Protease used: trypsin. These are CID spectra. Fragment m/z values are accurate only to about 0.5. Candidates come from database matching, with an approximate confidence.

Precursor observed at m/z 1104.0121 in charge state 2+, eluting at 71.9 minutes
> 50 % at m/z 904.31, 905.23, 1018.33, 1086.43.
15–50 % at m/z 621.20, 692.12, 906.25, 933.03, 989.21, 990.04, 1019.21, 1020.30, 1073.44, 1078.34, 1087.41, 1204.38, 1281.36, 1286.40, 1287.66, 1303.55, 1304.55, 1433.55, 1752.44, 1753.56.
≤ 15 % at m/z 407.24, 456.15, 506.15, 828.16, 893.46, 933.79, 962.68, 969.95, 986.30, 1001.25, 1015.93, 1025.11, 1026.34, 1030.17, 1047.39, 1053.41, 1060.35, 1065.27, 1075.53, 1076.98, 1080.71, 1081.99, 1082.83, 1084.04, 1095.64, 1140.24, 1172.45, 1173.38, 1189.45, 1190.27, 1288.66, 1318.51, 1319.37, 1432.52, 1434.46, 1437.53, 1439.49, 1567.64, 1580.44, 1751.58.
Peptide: SAALIGDFNNWNPDADVMTR
Chance of being right: 99%
Chemical formula: C95H143N27O32S
Monoisotopic mass: 2206.0113 Da
Intensity explained: 43%
Cleavages seen: 13 of 19
Measured neutral mass: 2206.010 Da
Peak labels:
y3 +MTR 407.24
y4 +V 506.15
y5 +D 621.20
y6 +A 692.12
y8 +PD 904.31
y9 +N 1018.33
y10 +W 1204.38
y11 +N 1318.51
y12 +N 1432.52
y15 +GDF 1751.58
y16(2+) +I 933.03
y18(2+) +AL 1025.11
y19(2+) +A 1060.35
b5 456.15
b11 1189.45
b12 +N 1303.55
y9-NH3 1001.25
b10-NH3 986.30
b11-NH3 1172.45
b12-NH3 1286.40
parent-NH3(2+) 1095.64
y9+i 1019.21
b12+i 1304.55